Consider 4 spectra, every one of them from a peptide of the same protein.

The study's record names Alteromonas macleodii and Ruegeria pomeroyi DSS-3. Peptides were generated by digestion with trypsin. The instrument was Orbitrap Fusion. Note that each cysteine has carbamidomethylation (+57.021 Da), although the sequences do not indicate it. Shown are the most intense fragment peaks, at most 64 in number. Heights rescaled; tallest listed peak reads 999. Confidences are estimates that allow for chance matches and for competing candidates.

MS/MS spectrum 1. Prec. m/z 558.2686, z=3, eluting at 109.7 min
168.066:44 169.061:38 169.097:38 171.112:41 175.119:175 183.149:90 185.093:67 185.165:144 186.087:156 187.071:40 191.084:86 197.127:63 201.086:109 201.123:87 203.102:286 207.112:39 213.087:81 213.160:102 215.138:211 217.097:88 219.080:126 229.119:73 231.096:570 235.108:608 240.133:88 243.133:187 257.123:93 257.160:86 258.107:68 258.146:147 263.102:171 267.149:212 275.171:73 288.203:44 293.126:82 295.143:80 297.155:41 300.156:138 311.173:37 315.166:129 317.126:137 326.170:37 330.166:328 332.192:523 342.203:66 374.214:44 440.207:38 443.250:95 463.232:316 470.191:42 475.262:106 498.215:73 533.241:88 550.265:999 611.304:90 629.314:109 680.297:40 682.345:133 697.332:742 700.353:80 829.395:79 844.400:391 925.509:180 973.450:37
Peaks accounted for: 169.061 internal EG-H2O; 185.165 internal VL-CO; 186.087 internal GQ; 187.071 internal EG; 191.084 internal SM-CO; 201.086 internal AE; 201.123 internal EV-CO; 203.102 a2; 207.112 internal FS-CO; 213.087 b2-H2O; 213.160 internal VL; 215.138 internal LE-CO; 217.097 internal FS-H2O; 219.080 internal SM; 229.119 internal EV; 231.096 b2; 235.108 internal FS; 243.133 internal LE; 257.160 y2-H2O; 258.107 internal EGA; 258.146 y2-NH3; 267.149 internal FF-CO; 275.171 y2; 295.143 internal FF; 300.156 internal LEG; 315.166 y3-NH3; 317.126 internal MGQ; 330.166 b3; 332.192 y3; 342.203 internal EVL; 443.250 b4; 463.232 y4; 533.241 y5-NH3; 550.265 y5; 611.304 b6-H2O; 629.314 b6; 680.297 y6-NH3; 682.345 b7-H2O; 697.332 y6; 700.353 b7; 829.395 b8; 844.400 y7; 973.450 y8
Top candidate: TEVLEGAEFFSMGQK
Confidence in the match: 0.99

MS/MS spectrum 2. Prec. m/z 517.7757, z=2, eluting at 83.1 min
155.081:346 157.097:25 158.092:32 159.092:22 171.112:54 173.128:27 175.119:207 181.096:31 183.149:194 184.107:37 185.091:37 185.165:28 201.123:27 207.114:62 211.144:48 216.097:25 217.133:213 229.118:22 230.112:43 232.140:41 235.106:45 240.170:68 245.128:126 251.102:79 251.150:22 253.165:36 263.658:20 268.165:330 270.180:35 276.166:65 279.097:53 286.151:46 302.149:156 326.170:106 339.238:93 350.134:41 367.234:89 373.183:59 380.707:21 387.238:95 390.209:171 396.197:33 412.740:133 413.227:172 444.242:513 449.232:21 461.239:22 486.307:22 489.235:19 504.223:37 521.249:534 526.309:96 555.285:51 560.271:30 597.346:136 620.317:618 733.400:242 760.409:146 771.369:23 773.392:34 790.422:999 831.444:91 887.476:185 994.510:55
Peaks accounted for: 155.081 internal PG; 158.092 y1-NH3; 171.112 internal GL; 175.119 y1; 216.097 internal SQ; 217.133 a2; 245.128 b2; 268.165 internal PGL; 270.180 internal GLV; 286.151 y2-NH3; 302.149 b3; 367.234 internal PGLV; 373.183 y3-NH3; 390.209 y3; 444.242 y8^2+; 504.223 y4-NH3; 521.249 y4; 620.317 y5; 733.400 y6; 773.392 y7-NH3; 790.422 y7; 887.476 y8
Top candidate: FPGLVMSQR
Confidence in the match: 0.99
Probably mixed in: GATPIDYAYAIHTR [z=3] - 230.112 b3; 276.166 y2; 413.227 y3; 526.309 y4; 597.346 y5; 760.409 y6; 831.444 y7; 994.510 y8

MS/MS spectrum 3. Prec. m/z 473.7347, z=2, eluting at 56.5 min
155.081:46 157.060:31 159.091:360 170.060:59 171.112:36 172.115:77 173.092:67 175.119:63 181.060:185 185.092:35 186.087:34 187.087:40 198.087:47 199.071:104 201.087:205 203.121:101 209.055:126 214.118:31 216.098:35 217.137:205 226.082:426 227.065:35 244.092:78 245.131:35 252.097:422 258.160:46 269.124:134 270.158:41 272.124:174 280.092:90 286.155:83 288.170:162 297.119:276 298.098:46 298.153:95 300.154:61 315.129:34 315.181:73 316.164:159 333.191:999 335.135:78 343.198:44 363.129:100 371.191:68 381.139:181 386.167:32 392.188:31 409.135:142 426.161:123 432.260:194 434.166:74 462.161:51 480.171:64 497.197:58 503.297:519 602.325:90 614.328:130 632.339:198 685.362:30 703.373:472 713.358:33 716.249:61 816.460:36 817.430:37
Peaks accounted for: 159.091 W immonium; 171.112 internal AV; 173.092 internal AE-CO; 186.087 internal NA; 201.087 internal AE; 216.098 a2; 226.082 b2-H2O; 227.065 b2-NH3; 244.092 b2; 258.160 internal VW-CO; 272.124 internal AEA; 286.155 internal VW; 297.119 b3-H2O; 300.154 internal EAV; 315.129 b3; 315.181 y2-H2O; 316.164 y2-NH3; 333.191 y2; 371.191 internal AEAV; 386.167 internal NAEA; 426.161 b4-H2O; 432.260 y3; 497.197 b5-H2O; 503.297 y4; 614.328 y5-H2O; 632.339 y5; 685.362 y6-H2O; 703.373 y6
Top candidate: ENAEAVWK
Confidence in the match: 0.99

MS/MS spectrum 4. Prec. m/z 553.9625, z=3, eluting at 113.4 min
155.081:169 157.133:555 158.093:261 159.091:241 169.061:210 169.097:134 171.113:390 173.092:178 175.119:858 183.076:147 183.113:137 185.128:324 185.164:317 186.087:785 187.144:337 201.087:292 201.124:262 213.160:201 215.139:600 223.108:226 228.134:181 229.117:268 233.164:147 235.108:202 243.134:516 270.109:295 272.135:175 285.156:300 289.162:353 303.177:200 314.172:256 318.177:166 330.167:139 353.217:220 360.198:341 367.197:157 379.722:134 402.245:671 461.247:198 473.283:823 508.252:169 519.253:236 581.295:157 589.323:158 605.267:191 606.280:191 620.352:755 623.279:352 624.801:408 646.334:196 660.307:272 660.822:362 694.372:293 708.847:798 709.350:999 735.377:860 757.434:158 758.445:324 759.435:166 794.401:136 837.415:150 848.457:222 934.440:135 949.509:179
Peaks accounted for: 158.093 y1-NH3; 171.113 b2; 175.119 y1; 228.134 b3; 270.109 internal GPD; 272.135 y2-NH3; 289.162 y2; 330.167 internal TLD; 402.245 y3; 473.283 y4; 620.352 y5; 735.377 y6; 794.401 b9-H2O; 848.457 y7; 949.509 y8
Top candidate: GIGPDATVTLDFALNR
Confidence in the match: 0.99

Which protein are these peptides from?
Adenylosuccinate lyase (purB, Q5LR27, Ruegeria pomeroyi).

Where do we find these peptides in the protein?
ENAEAVWK (43-50), TEVLEGAEFFSMGQK (249-263), GIGPDATVTLDFALNR (314-329), FPGLVMSQR (351-359).

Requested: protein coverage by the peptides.
The protein has 434 residues and they cover 48 of them (11%).